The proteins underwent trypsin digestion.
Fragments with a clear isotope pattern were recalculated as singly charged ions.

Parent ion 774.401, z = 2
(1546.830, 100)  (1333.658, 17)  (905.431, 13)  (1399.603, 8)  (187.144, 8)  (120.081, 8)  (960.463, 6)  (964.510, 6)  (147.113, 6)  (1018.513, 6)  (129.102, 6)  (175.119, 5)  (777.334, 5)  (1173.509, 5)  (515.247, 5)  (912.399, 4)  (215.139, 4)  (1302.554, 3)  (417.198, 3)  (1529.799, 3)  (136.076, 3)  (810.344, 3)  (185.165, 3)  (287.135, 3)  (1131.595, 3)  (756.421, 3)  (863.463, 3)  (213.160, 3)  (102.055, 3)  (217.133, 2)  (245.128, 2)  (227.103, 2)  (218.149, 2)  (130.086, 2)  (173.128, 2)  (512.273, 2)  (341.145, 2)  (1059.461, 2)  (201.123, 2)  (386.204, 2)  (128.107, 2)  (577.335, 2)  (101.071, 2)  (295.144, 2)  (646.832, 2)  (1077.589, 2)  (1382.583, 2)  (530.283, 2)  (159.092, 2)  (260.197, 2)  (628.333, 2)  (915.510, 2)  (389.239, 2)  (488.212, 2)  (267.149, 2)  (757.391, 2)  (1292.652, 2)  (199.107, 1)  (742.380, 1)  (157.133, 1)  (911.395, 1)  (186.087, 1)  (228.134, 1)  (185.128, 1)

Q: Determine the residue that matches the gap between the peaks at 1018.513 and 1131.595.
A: Subtraction gives 113.082, which matches the residue mass of leucine or isoleucine (L/I) (113.084).

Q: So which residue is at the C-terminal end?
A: Arginine [R].

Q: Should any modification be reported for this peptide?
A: The answer is no.

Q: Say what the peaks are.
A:
y1 +R	175.119
y6	777.334
y7 +K	905.431
y8 +I	1018.513
y9 +L	1131.595
y11 +SD	1333.658
b2 +TI	215.139
b4 +SD	417.198
b5 +L	530.283
b5-H2O	512.273
a2	187.144
Imm-Q	101.071
Imm-E	102.055

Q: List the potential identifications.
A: TISDLIKEETQDR
Chance of being right: 0.99

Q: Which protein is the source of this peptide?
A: Myosin type-2 heavy chain 1-like (LOC104215308, A0A1U7VNB5, Nicotiana sylvestris), residues 237 to 249 (not unique: other genes encoding it, 1).

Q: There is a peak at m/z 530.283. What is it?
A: m/z 530.283: b5, the first 5 residues (TISDL), charge 1+.